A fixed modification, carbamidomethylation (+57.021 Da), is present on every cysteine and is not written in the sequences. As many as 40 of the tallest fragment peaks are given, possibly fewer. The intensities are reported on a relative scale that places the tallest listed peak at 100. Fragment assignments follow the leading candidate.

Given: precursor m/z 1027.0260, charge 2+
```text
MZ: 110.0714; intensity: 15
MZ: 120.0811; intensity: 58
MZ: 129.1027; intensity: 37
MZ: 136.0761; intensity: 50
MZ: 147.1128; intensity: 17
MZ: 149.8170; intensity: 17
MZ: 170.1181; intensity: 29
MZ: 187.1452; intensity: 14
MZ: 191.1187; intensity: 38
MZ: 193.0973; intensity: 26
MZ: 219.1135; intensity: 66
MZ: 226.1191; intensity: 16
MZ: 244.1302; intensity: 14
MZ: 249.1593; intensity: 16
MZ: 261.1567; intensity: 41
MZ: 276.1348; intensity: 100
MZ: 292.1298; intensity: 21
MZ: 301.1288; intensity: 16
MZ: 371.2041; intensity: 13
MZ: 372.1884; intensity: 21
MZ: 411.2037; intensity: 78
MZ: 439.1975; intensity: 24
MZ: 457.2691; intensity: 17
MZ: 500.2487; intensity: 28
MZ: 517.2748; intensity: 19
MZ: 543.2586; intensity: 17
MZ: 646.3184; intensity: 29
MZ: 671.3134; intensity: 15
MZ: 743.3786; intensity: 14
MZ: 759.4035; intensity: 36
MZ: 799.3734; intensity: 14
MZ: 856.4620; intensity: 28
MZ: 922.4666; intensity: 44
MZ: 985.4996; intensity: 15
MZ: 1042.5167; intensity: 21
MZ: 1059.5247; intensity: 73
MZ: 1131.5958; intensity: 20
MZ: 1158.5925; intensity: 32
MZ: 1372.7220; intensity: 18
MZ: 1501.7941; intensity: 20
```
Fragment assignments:
ion	m/z
y1 +K	147.11
y2 +N	261.16
y4 +QQ	517.27
y5 +E	646.32
y6 +L	759.40
y7 +Y	922.47
y8 +H	1059.52
y9 +V	1158.59
y10 +K(hib)	1372.72
b2 +FA	219.11
b3 +G	276.13
b4 +Y	439.20
b9	1131.60
y1-H2O	129.10
y2-NH3	244.13
y3-H2O	371.20
y3-NH3	372.19
y4-NH3	500.25
a2	191.12
a4	411.20
int(AGY)	292.13
int(HY)	301.13
int(IEK(hib))	457.27
int(HYLE)	543.26
immonium H	110.07
immonium F	120.08
immonium Y	136.08
First choice: FAGYIEK(hib)VHYLEQQNK, probability 90%
Calculated mass: 2052.0316 Da
Mass error: +2.8 ppm
Explained intensity: 79%
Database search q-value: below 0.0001
Source protein: Neurofilament medium polypeptide (Nefm, P08553)
Location: 110-125
Organism: Mus musculus
Precursor neutral mass: 2052.037 Da

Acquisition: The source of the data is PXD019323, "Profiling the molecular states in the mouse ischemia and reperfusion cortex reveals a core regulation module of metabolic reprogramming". The sample originates from Mus musculus. Digestion: trypsin. Recorded with HCD fragmentation (instrument: Q Exactive Plus).